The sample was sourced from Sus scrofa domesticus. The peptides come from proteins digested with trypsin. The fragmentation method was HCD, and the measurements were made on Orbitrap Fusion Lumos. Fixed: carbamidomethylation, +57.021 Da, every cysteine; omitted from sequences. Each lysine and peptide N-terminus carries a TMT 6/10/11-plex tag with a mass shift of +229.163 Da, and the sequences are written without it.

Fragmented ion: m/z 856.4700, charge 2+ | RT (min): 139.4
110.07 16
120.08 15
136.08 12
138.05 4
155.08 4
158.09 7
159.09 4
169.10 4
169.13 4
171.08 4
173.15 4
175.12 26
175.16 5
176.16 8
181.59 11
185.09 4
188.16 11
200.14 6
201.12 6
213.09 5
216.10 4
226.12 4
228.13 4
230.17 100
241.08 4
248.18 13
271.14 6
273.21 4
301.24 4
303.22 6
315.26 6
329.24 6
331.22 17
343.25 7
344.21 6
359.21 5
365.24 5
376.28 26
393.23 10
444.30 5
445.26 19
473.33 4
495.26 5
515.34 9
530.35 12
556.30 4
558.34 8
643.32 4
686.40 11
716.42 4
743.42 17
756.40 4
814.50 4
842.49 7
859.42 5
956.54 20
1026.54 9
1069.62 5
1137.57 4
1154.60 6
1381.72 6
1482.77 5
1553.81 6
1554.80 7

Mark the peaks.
[(230.17, "whole tag"), (175.12, "y1"), (956.54, "b7"), (445.26, "b2"), (331.22, "b1"), (743.42, "b5"), (120.08, "immonium F"), (530.35, "a3"), (686.40, "b4"), (1026.54, "y9"), (558.34, "b3"), (158.09, "y1-NH3"), (842.49, "b6"), (271.14, "GVN internal"), (303.22, "a1"), (1381.72, "y12"), (1154.60, "y10"), (1069.62, "b8"), (1137.57, "y10-NH3"), (814.50, "a6"), (756.40, "y6"), (643.32, "y5")]

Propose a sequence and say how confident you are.
TNIQGVNLFFSSR (prob. 0.99)

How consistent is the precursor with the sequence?
Compared with the calculated m/z (856.4701), the error amounts to -0.1 ppm.

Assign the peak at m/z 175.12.
The peak at m/z 175.12 is y1: the last residue (R), charge 1+.